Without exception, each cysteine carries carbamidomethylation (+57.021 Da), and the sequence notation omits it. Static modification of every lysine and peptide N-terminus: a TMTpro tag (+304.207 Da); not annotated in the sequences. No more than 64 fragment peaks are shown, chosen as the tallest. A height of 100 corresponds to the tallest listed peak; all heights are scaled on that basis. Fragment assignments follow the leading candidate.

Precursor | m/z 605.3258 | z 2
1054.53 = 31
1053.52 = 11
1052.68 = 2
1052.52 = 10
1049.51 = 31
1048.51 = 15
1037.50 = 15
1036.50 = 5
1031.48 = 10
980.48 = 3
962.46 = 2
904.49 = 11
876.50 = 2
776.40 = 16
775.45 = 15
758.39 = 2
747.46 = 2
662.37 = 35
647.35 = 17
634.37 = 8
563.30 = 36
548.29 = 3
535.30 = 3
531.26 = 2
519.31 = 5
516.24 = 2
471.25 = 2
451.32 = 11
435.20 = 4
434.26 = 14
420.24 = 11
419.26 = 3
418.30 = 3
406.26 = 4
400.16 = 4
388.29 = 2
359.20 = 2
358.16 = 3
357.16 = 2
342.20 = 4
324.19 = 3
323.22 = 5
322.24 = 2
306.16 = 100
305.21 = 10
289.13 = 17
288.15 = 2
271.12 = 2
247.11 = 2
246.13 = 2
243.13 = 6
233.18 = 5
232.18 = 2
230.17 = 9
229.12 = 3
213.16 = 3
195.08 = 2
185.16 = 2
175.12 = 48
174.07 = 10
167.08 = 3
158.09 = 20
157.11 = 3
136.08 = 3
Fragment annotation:
| m/z | ion |
|---|---|
| 306.16 | y2 |
| 175.12 | y1 |
| 563.30 | b2 |
| 662.37 | b3 |
| 158.09 | y1-NH3 |
| 647.35 | y5 |
| 289.13 | y2-NH3 |
| 776.40 | y6 |
| 775.45 | b4 |
| 434.26 | b1 |
| 904.49 | b5 |
| 305.21 | whole tag |
| 634.37 | a3 |
| 243.13 | internal LE |
| 435.20 | y3 |
| 406.26 | a1 |
| 342.20 | internal EVL |
| 548.29 | y4 |
| 535.30 | a2 |
| 157.11 | y1-H2O |
| 324.19 | internal EVL-H2O |
| 229.12 | internal EV |
| 213.16 | internal VL |
| 747.46 | a4 |
| 471.25 | internal EVLE |
| 876.50 | a5 |
| 758.39 | y6-H2O |
| 185.16 | internal VL-CO |
| 531.26 | y4-NH3 |
| 288.15 | y2-H2O |
Likeliest peptide: EEVLEMR [99%]
Calculated mass: 1208.6396 Da | Precursor error: -2.1 ppm | Bonds covered: 6 of 6 | Organism: Rattus norvegicus | Order not shown by the fragments: none

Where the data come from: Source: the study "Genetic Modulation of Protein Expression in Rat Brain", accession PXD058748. Material from Rattus norvegicus was analysed. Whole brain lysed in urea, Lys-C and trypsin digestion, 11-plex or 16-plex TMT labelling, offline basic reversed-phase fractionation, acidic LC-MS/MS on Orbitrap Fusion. Recorded for this sample: material: whole brain. Digestion: trypsin. Setup: Orbitrap Fusion, HCD.